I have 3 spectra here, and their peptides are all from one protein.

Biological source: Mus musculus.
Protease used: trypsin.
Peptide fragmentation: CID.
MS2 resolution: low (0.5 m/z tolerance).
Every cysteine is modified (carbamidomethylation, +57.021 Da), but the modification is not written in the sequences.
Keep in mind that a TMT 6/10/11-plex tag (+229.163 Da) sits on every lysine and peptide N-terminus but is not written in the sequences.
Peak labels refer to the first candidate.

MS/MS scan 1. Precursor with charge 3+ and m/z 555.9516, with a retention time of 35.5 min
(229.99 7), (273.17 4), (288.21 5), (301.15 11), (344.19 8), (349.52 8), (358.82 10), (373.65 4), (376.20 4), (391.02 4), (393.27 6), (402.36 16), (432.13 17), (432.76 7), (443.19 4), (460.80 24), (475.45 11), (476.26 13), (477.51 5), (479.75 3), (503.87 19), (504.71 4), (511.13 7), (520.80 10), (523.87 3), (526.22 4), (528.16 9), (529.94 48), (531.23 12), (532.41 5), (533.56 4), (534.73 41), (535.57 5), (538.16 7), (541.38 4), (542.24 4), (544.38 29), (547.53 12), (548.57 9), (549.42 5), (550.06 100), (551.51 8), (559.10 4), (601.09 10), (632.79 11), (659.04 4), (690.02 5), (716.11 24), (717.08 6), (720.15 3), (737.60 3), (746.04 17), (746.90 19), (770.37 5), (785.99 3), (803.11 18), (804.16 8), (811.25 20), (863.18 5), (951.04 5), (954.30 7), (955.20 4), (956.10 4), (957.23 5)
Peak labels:
ion	m/z
y7++	402.36
b7++	432.13
b8++	460.80
y8++	475.45
b9++	503.87
y9++	511.13
y4+	531.23
y4+ M+1	532.41
p-H2O+++	550.06
b11++	632.79
y5+	659.04
b6+	716.11
b6+ M+1	717.08
y6+ or b13++	746.04
y7+	803.11
y7+ M+1	804.16
b7+	863.18
Proposed peptide: SPSGSAFGSQENLR (confident, 99%)

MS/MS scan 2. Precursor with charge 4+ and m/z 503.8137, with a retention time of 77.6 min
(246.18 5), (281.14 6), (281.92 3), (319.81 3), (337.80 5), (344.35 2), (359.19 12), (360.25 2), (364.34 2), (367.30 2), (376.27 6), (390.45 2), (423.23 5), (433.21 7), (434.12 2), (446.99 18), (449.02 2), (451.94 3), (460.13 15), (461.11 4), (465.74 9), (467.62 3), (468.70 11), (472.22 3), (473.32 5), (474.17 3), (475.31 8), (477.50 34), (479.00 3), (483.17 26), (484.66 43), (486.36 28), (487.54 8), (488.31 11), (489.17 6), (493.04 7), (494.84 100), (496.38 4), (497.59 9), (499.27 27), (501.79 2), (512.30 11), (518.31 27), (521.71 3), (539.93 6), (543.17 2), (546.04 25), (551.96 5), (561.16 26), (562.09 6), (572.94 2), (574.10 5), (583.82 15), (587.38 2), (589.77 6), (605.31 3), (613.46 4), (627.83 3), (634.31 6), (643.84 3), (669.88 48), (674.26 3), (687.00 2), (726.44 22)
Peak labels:
ion	m/z
y2+	246.18
y3+	359.19
y3+ M+1	360.25
b11+++	446.99
y4+	460.13
y4+ M+1	461.11
b12+++	484.66
p-H2O++++	499.27
b13+++	518.31
y5+	561.16
y5+ M+1	562.09
b11++	669.88
y6+	674.26
b12++	726.44
Proposed peptide: GLLRPHVPPAAITTLAR (confident, 99%)

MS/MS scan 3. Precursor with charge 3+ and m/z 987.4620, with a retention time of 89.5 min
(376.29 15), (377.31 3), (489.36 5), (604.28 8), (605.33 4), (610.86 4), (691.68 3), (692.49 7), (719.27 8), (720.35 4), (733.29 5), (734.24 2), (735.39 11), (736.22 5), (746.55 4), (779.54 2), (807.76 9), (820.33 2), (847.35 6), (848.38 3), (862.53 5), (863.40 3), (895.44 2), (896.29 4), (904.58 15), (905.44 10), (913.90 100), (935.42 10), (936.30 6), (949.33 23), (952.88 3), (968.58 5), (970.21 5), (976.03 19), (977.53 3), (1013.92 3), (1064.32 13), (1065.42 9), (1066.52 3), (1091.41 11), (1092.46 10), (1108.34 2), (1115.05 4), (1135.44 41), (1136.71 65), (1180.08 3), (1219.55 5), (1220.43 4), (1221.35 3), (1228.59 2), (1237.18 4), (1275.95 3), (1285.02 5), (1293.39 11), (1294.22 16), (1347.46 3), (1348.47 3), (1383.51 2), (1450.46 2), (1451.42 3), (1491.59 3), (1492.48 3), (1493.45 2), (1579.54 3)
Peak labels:
ion	m/z
y1+	376.29
y1+ M+1	377.31
y2+	489.36
y3+ or b3+	604.28
y9++	691.68
y4+	719.27
y4+ M+1	720.35
b4+	733.29
b4+ M+1	734.24
y10++	735.39
y12++	807.76
b5+	820.33
y5+	847.35
y5+ M+1	848.38
y14-H2O++	904.58
y14++	913.90
b6+ or b15++	935.42
y15++	949.33
b7+	1064.32
b7+ M+1	1065.42
y7+	1091.41
b8+	1135.44
y8+	1219.55
y8+ M+1	1220.43
b10+	1347.46
b10+ M+1	1348.47
b12+	1491.59
b12+ M+1	1492.48
Proposed peptide: QVFESDEAPDGSSYQDEQDDLK (confident, 99%)

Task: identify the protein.
Dedicator of cytokinesis protein 7 (Dock7, Q8R1A4).